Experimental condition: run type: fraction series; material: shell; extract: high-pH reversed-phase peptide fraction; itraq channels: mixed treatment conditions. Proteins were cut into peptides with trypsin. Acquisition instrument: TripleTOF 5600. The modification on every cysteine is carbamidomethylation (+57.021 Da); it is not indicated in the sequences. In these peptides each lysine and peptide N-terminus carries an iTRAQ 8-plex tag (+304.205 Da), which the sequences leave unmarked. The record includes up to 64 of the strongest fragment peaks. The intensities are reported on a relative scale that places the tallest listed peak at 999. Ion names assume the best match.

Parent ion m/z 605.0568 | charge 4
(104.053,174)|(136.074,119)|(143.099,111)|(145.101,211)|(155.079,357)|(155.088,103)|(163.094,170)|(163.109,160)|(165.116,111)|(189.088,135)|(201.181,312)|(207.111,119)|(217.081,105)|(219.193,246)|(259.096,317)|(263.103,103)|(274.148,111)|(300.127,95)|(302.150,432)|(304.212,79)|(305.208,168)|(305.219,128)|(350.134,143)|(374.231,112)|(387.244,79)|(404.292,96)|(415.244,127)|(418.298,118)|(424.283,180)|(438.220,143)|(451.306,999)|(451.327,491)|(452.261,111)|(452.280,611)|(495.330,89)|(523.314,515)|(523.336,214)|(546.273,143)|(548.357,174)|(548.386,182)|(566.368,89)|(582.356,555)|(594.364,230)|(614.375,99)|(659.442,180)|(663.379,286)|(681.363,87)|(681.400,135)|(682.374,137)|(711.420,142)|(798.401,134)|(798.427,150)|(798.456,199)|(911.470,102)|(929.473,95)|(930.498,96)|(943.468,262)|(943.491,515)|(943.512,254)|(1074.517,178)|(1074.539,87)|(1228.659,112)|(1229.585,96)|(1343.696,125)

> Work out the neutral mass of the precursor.
Neutral mass: 2416.198 Da; formula: (m/z − 1.00728) × 4.

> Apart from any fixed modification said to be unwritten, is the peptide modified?
None.

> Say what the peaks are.
m/z 451.327: y1
m/z 582.356: y2
m/z 798.427: y4
m/z 929.473: y5
m/z 1343.696: y9
m/z 452.280: b1
m/z 523.314: b2
m/z 594.364: b3
m/z 681.400: b4
m/z 943.491: b6
m/z 1074.517: b7
m/z 911.470: y5-18
m/z 1228.659: y8-18
m/z 663.379: b4-18
m/z 424.283: a1
m/z 495.330: a2
m/z 566.368: a3
m/z 302.150: internal-PGF
m/z 350.134: internal-SFD
m/z 546.273: internal-PGFLM
m/z 104.053: imm(M)

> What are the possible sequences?
FAASFDMPGFLMSEMK (prob. 99%)

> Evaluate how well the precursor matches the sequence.
The error is -4.5 ppm relative to the theoretical m/z of 605.0595.